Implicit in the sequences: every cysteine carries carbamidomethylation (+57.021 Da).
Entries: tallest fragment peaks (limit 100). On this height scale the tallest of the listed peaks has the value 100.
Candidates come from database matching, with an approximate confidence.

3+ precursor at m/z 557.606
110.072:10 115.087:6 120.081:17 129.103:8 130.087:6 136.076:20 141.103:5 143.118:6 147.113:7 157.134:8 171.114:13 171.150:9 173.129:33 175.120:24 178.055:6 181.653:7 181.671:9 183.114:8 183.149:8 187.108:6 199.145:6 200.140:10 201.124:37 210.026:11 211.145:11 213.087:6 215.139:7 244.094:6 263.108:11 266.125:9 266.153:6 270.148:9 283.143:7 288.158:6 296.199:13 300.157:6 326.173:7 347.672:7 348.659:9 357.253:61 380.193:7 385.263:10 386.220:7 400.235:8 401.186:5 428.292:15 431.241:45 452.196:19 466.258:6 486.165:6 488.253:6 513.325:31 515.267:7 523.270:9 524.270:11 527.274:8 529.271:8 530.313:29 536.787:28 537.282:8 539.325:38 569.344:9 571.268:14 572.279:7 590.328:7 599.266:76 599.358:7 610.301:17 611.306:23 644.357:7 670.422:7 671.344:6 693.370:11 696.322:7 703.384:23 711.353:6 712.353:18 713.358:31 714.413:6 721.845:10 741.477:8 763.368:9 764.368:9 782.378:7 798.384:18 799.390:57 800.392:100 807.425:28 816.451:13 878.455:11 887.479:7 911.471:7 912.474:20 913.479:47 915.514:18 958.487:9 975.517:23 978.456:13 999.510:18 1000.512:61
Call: HQDAFPPANYVGAQR (confident, 99%)
PTMs: none | Elemental formula: C74H107N23O22 | Monoisotopic mass: 1669.7961 Da | Bonds covered: 10 of 14 | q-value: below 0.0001 | Taxon: Mycobacterium tuberculosis
Labelled peaks: 175.120 (y1), 431.241 (y4), 530.313 (y5), 693.370 (y6), 807.425 (y7), 878.455 (y8), 975.517 (y9), 488.253 (y9 2+), 536.787 (y10 2+), 266.125 (b2), 452.196 (b4), 599.266 (b5), 696.322 (b6), 348.659 (b6 2+), 978.456 (b9), 571.268 (b10 2+), 958.487 (y9-NH3), 266.153 (internal PPA), 283.143 (internal PAN), 110.072 (imm. H), 120.081 (imm. F), 136.076 (imm. Y)
Looks chimeric with: ISISTSGGSFR [z=2] - 201.124 (b2), 523.270 (y5), 610.301 (y6), 711.353 (y7), 798.384 (y8), 911.471 (y9)

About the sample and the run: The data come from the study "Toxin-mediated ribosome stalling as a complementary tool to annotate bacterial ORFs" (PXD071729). Origin (species): Mycobacterium tuberculosis H37Rv. The digesting enzyme was trypsin. Instrument | Orbitrap Eclipse.